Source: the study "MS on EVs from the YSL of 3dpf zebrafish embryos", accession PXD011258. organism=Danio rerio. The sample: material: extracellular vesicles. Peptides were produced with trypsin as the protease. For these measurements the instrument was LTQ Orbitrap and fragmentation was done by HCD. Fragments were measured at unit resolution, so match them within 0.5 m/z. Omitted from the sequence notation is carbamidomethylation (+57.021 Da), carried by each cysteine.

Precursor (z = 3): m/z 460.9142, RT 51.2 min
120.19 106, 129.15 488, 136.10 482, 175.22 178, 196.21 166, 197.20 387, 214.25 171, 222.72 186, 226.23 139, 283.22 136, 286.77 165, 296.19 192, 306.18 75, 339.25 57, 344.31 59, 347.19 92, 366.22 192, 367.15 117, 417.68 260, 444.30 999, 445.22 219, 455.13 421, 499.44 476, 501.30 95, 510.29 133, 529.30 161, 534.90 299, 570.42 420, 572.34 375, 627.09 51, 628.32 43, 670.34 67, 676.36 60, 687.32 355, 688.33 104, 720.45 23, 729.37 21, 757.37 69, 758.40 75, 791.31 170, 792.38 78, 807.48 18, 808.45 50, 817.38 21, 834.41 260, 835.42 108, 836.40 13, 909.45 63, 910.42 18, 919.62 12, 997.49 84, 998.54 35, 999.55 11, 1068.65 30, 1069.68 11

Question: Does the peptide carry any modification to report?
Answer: Negative.

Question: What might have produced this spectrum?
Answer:
* QLAAYFDKPTAR, 99%

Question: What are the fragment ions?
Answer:
  444.30 y4
  136.10 immonium Y
  499.44 y8 2+
  455.13 parent-H2O 3+
  570.42 y10 2+
  572.34 y5
  687.32 y6
  534.90 y9 2+
  417.68 y7 2+
  834.41 y7
  445.22 y4 iso1
  366.22 b4-H2O
  296.19 b3-NH3
  222.72 y4 2+
  175.22 y1
  791.31 b7-H2O
  286.77 y5 2+
  529.30 b5-H2O
  835.42 y7 iso1
  120.19 immonium F
  688.33 y6 iso1
  347.19 y3
  997.49 y8
  670.34 y6-NH3
  676.36 b6-H2O
  344.31 y6 2+
  627.09 y11 2+
  998.54 y8 iso1
  1068.65 y9
  817.38 y7-NH3
  1069.68 y9 iso1

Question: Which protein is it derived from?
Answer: Vitellogenin 6 precursor (vtg6, A0A8M1NG90), residues 1201 to 1212; it is shared, with other genes numbering 5.